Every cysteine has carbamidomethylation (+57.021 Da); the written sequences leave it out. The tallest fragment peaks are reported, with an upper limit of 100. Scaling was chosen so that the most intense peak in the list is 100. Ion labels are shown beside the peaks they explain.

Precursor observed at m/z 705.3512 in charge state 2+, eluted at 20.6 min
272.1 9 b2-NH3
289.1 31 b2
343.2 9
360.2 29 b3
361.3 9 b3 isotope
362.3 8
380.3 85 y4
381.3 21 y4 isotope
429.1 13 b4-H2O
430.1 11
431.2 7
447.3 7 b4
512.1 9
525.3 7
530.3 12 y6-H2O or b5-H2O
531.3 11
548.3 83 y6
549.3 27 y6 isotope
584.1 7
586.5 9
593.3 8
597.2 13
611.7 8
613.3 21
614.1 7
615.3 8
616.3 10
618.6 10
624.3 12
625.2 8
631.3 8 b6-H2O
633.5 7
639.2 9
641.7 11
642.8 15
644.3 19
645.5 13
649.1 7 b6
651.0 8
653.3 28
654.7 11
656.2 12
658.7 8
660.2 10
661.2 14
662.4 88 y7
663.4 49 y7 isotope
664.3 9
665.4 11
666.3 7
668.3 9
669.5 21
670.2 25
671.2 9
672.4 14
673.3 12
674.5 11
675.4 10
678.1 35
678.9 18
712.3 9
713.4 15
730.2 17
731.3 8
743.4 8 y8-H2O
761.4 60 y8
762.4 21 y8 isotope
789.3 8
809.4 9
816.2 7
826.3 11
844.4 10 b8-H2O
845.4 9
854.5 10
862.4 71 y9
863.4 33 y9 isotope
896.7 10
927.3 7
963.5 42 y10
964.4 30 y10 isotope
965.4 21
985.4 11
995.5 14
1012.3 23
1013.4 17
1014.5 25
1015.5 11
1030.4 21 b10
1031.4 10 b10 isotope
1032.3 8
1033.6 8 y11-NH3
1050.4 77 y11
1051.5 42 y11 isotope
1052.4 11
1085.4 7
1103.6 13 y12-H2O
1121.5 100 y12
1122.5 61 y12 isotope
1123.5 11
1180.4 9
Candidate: CQASTTVNPAPGAK(+8.01) (99%)
Mods: a heavy SILAC label on K14
Formula: C51[13C]6H96N16[15N]2O21S
Precursor error: +1.3 ppm
Intensity explained: 57%
Bond coverage: 8 of 13
Species: Homo sapiens
Observed mass: 1408.688 Da

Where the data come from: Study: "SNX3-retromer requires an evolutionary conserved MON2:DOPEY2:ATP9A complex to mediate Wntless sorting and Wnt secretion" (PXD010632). The sample was prepared from Homo sapiens. The sample: strain: RPE-1; material: cell lysate; extract: GFP nanotrap immunoprecipitation; silac channels: GFP (light), GFP-SNX3 (medium), GFP-SNX12 (heavy). Protease for the digest: trypsin. Fragmentation was carried out by CID, with LTQ Orbitrap Velos as the instrument. Fragment tolerance: 0.5 m/z.